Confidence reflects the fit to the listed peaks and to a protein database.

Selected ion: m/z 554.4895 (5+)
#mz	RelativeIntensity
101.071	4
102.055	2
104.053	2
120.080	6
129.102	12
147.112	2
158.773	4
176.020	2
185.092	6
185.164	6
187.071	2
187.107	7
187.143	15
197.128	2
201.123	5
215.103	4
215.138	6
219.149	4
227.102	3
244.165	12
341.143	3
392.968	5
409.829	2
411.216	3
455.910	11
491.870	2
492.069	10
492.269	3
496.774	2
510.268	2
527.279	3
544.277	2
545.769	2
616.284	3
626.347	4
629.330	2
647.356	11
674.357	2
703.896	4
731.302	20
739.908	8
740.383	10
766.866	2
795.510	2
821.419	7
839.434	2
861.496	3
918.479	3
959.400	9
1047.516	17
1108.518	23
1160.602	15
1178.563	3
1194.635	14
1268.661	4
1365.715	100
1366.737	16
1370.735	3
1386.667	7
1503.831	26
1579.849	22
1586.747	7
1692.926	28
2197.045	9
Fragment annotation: 147.112 y1 +K, 244.165 y2 +P, 187.107 y3 2+ +E, 510.268 y4 +H, 740.383 y6 +MV, 839.434 y7 +V, 527.279 y9 2+ +DV, 1268.661 y11 +SK, 1365.715 y12 +P, 455.910 y12 3+, 739.908 y13 2+ +I, 1579.849 y14 +T, 1692.926 y15 +I, 129.102 y1-H2O, 821.419 y7-H2O, 411.216 y7-H2O 2+, 674.357 y12-H2O 2+, 341.143 b3-H2O, 616.284 b5-H2O, 731.302 b6-H2O, 959.400 b8-H2O, 1386.667 b12-NH3, 102.055 a1, 185.092 int PS, 187.143 int IT-CO, 197.128 int IT-H2O, 215.103 int DV, 215.138 int IT, 227.102 int EP, 626.347 int PSKDVV, 101.071 Q immonium, 104.053 M immonium
ID: ETQM(+15.99)KDLDVITIPSKDVVMVHEPK (very high)
Molecular formula: C120H202N30O40S2
Monoisotopic mass: 2767.4136 Da
Cleavages seen: 12 of 23
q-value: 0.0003
Source protein: Kinesin-like protein KIF2A (KIF2A, O00139)
Location: 237-260
Protein's organism: Homo sapiens

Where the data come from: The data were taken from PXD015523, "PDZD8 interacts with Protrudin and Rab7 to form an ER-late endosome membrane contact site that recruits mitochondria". Origin (species): Homo sapiens. The sample: strain: HCT116; material: cells; treatment: DSP crosslinking; extract: immunoprecipitation, on-bead tryptic digest. Digestion: trypsin. For these measurements the instrument was Q Exactive Plus. The software merged each recognised isotope cluster into one peak at charge 1.